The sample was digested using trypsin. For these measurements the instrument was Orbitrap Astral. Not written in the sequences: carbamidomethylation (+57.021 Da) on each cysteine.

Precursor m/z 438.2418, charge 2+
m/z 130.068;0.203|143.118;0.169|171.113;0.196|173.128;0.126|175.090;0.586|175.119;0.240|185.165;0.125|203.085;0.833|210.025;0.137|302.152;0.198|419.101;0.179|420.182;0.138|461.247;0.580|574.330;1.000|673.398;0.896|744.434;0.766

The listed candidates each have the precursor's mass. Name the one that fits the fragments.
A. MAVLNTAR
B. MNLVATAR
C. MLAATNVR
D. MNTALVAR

A; MAVLNTAR.

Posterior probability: 0.99
Fragment matches:
- 574.330: y5
- 673.398: y6
- 203.085: b2
- 744.434: y7
- 175.090: a2
- 461.247: y4
- 175.119: y1
- 302.152: b3
- 171.113: internal AV
- 143.118: internal AV-CO